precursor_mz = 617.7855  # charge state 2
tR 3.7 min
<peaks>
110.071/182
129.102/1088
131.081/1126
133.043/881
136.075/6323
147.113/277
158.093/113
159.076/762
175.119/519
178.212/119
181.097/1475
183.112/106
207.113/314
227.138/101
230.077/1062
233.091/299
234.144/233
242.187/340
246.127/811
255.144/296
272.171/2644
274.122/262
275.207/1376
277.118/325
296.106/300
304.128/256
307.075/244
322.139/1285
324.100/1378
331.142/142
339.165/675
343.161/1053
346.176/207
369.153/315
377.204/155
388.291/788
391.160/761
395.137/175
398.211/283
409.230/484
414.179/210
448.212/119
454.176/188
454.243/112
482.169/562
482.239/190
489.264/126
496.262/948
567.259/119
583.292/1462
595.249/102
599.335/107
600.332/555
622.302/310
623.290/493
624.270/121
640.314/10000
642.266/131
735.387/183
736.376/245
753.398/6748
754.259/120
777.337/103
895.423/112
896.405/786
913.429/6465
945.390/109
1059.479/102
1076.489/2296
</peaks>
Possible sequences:
1) SAYC[Carbamidomethyl]LGSSHPR, high
Molecular formula: C51H79N17O17S | Calculated mass: 1233.5561 Da | Share of listed intensity explained: 79% | Neutral mass: 1233.556 Da | Residues whose order the peaks leave open: S1-A2
Ions assigned: 110.07 (Imm-H), 131.08 (a2), 133.04 (Imm-C(cam)), 136.08 (Imm-Y), 158.09 (y1-17), 159.08 (b2), 175.12 (y1), 246.13 (int C[Carbamidomethyl]L-28), 255.14 (y2-17), 272.17 (y2), 274.12 (int C[Carbamidomethyl]L), 296.11 (int YC[Carbamidomethyl]-28), 304.13 (b3-18), 322.14 (b3), 324.10 (int YC[Carbamidomethyl]), 331.14 (int C[Carbamidomethyl]LG), 369.15 (int GSSH), 377.20 (y7^2), 395.14 (int AYC[Carbamidomethyl]), 409.23 (y3), 448.21 (y8-18^2), 454.18 (a4), 482.17 (b4), 496.26 (y4), 567.26 (a5), 583.29 (y5), 595.25 (b5), 622.30 (y6-18), 623.29 (y6-17), 640.31 (y6), 735.39 (y7-18), 736.38 (y7-17), 753.40 (y7), 895.42 (y8-18), 896.41 (y8-17), 913.43 (y8), 945.39 (b9-18), 1076.49 (y9)

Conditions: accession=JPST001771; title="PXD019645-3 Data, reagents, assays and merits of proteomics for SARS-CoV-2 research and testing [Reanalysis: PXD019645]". The sample: material: cells. The proteins underwent trypsin digestion. Source instrument: Orbitrap Fusion Lumos.